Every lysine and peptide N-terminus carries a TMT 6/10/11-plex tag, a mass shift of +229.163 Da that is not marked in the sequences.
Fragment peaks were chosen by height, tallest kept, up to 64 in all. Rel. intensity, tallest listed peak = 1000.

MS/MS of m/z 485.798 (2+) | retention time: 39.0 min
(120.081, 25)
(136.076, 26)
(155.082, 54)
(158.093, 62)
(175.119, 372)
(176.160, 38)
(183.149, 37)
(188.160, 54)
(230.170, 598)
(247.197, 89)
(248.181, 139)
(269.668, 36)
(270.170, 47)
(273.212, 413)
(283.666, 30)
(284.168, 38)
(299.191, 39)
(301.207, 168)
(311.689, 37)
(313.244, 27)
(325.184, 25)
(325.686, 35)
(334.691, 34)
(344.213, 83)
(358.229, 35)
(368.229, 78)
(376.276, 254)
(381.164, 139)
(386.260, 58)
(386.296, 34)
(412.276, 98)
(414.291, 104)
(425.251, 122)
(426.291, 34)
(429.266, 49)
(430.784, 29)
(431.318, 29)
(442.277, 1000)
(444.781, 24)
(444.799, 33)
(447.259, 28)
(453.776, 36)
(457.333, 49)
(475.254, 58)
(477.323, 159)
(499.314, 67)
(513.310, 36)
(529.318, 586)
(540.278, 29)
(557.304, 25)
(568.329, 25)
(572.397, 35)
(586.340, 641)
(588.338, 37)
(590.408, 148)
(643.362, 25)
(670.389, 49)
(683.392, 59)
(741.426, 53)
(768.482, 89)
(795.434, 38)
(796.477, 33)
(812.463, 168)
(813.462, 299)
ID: no confident match
Measured neutral mass: 969.581 Da

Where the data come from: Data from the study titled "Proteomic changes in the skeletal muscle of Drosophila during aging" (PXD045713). The sample derives from Drosophila melanogaster. Recorded for this sample: run type: fraction series; strain: w1118; material: thorax (skeletal muscle), male; mixed conditions: age 1 week and 8 weeks; fraction: 15. Protein digestion was performed with trypsin. Recorded with HCD fragmentation (instrument: Orbitrap Fusion).